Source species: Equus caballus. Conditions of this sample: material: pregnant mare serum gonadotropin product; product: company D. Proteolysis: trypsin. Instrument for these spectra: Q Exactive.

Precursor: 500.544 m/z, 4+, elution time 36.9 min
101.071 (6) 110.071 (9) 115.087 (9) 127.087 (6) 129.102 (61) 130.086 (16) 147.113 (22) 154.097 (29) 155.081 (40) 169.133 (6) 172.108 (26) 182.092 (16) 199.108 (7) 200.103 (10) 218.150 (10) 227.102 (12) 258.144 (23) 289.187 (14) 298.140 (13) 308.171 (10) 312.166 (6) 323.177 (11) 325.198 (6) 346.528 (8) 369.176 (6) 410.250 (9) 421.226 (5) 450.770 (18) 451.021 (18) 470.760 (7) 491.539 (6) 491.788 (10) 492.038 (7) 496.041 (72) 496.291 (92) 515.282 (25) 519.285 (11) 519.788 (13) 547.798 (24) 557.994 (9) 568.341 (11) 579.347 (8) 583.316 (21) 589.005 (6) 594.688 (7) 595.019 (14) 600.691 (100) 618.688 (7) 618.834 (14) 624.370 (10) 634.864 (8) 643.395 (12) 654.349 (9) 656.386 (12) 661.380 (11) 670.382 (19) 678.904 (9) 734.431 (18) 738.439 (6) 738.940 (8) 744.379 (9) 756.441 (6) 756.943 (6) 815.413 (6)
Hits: {"QAPARPAVARPVAAKPEAAK": "highly likely, 90%"}
Modified residues: none
Elemental formula: C88H151N29O24
Calculated mass: 1998.1487 Da
Share of listed intensity explained: 63%
Bond coverage: 8 of 19
Protein's organism: Equus caballus
Residues whose order the peaks leave open: A4-R5, P6-K15, P16-E17
Peak annotations:
- 101.071: a1
- 129.102: y1-18
- 130.086: y1-17
- 147.113: y1
- 172.108: a2
- 182.092: b2-18
- 199.108: int(PE-28)
- 200.103: b2
- 218.150: y2
- 227.102: int(PE)
- 258.144: y5(2+)
- 289.187: y3
- 298.140: int(PEA)
- 325.198: int(PAR)
- 369.176: int(PEAA)
- 450.770: y18(4+)
- 451.021: y18(4+)+i
- 496.041: p-18(4+)
- 496.291: p-17(4+)
- 515.282: y5
- 568.341: y17(3+)
- 600.691: y18(3+)
- 624.370: y19(3+)
- 634.864: b13-17(2+)
- 670.382: b14-17(2+)
- 734.431: b15-17(2+)
- 738.439: y15(2+)
- 738.940: y15(2+)+i